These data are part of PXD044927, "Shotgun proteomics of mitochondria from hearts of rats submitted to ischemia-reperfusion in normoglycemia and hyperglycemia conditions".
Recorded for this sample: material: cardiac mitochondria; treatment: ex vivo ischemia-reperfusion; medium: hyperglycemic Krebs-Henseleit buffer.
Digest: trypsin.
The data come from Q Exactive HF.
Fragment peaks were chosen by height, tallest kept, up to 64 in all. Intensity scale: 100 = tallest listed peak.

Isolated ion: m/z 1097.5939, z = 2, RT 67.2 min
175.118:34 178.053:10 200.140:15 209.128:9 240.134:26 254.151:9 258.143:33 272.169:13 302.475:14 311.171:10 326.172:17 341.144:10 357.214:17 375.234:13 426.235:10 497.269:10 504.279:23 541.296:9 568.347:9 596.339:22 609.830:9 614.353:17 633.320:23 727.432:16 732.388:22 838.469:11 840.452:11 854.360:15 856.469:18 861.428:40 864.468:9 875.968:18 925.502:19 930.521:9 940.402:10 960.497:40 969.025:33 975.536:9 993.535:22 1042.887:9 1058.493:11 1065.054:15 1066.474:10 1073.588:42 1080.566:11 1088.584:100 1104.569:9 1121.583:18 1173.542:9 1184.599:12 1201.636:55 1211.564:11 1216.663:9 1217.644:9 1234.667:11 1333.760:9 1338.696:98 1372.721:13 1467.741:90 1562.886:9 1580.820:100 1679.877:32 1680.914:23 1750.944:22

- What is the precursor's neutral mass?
  The m/z less the proton mass (1.00728), all multiplied by 2, is 2193.173 Da.

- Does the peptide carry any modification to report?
  None to report.

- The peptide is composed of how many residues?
  Peptide length = 19 residues.

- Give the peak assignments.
  y1 at 175.118; b2-H2O at 240.134; b2 at 258.143; internal SVAV at 357.214; y3 at 375.234; b4-H2O at 426.235; b9^2+ at 497.269; y4 at 504.279; b6-H2O at 596.339; b6 at 614.353; y5 at 633.320; b7 at 727.432; y6 at 732.388; b8-H2O at 838.469; y14^2+ at 840.452; b8 at 856.469; y7 at 861.428; y15^2+ at 875.968; y16^2+ at 925.502; y8 at 960.497; y17^2+ at 969.025; b9-H2O at 975.536; b9 at 993.535; y9 at 1073.588; prec-H2O^2+ at 1088.584; b10-NH3 at 1104.569; b10 at 1121.583; y10-NH3 at 1184.599; y10 at 1201.636; b11-H2O at 1216.663; b11-NH3 at 1217.644; b11 at 1234.667; b12 at 1333.760; y11 at 1338.696; y12 at 1467.741; y13 at 1580.820; y14 at 1679.877; y15 at 1750.944

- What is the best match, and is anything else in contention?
  EKSVAVLEHQLVEVEETVR, 0.99

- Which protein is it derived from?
  Tripartite motif-containing protein 72 (Trim72, A0JPQ4), residues 148 to 166.

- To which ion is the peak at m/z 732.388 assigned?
  Identity of m/z 732.388: y6 - the last 6 residues (VEETVR), charge 1+.